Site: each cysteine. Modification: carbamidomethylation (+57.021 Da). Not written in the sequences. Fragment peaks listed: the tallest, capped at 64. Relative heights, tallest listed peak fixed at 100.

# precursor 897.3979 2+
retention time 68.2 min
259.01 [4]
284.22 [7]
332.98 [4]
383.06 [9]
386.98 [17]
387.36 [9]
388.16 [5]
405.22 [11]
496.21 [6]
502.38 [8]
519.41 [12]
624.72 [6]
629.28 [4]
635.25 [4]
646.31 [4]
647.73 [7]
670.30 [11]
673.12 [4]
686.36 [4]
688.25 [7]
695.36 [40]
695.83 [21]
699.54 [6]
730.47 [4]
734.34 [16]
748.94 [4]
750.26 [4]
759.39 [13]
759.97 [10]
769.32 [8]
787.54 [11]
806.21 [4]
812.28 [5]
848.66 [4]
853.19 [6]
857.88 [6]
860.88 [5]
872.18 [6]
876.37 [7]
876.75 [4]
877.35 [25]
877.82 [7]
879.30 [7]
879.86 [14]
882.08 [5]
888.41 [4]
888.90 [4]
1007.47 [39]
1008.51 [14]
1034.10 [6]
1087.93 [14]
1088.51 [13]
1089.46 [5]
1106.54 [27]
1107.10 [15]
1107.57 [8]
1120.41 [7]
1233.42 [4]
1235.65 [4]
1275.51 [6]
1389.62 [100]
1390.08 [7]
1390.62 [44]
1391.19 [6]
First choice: EFQPGEVICSQGEEGK [confident]
Molecular formula: C75H116N20O29S
Share of listed intensity explained: 53%
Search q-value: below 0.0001
Taxon: Prymnesium parvum
Observed mass: 1792.781 Da
Assignments: [(405.22, "b3"), (502.38, "b4"), (519.41, "y5"), (629.28, "y6-H2O"), (670.30, "b6-H2O"), (688.25, "b6"), (695.36, "y13^2"), (734.34, "y7"), (759.39, "a7 or y14^2"), (769.32, "b7-H2O"), (787.54, "b7"), (876.37, "y8-H2O"), (877.35, "y8-NH3"), (888.41, "parent-H2O^2"), (1007.47, "y9"), (1008.51, "y9 13C"), (1088.51, "y10-H2O"), (1106.54, "y10"), (1235.65, "y11"), (1389.62, "y13")]

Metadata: Sample origin: Prymnesium parvum. Sample conditions: strain: 12B1; material: lyophilized cell pellet; extract: tryptic peptides (urea/SDS lysate). Digest: trypsin. Measured on Orbitrap Fusion (CID). Low-resolution MS/MS; allow 0.5 m/z on fragment masses.